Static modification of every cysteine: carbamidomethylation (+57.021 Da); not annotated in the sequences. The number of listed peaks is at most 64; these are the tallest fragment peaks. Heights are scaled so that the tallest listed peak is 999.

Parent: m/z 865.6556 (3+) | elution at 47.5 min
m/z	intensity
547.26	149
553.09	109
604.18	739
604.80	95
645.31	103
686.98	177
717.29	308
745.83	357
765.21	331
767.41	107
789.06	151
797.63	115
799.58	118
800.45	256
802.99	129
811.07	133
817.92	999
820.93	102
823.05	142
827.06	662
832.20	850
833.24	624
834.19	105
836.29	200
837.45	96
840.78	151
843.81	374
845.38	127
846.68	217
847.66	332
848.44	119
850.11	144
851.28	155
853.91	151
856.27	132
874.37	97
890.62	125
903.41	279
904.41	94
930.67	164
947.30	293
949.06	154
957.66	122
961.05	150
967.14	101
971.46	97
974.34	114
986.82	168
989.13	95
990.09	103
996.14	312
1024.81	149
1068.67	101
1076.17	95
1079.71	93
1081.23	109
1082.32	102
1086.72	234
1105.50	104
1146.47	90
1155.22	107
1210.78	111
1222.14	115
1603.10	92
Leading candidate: S(+79.97)AS(+79.97)PDDDLGSSNWEAADLGNEER [0.99]
Mods: phosphorylation on S1 and phosphorylation on S3; Calculated monoisotopic mass: 2593.9483 Da; Precursor mass error: -1.3 ppm; Bonds covered: 12 of 22; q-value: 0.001; Neutral mass: 2593.945 Da
Matched peaks:
m/z 547.26: y4+
m/z 604.18: y5+
m/z 604.80: b12-H3PO4++
m/z 645.31: y11++
m/z 717.29: y6+
m/z 745.83: y13++
m/z 797.63: b15-H3PO4++
m/z 811.07: b14++
m/z 817.92: y15++
m/z 832.20: y7+
m/z 846.68: b15++
m/z 874.37: y16++
m/z 903.41: y8+
m/z 904.41: y8+ isotope
m/z 947.30: b18-H3PO4++
m/z 961.05: b8+
m/z 974.34: y9+
m/z 996.14: b18++
m/z 1024.81: b19++
m/z 1146.47: b21++
m/z 1210.78: b22++

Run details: Sample source (organism): Mus musculus. Experimental condition: run type: fraction series; material: testis; extract: phosphopeptides, SCX-IMAC enrichment; fraction: 2. The peptides come from proteins digested with trypsin. Tandem mass spectra were obtained on LTQ Orbitrap by means of CID fragmentation. MS2 resolution: low (0.5 m/z tolerance).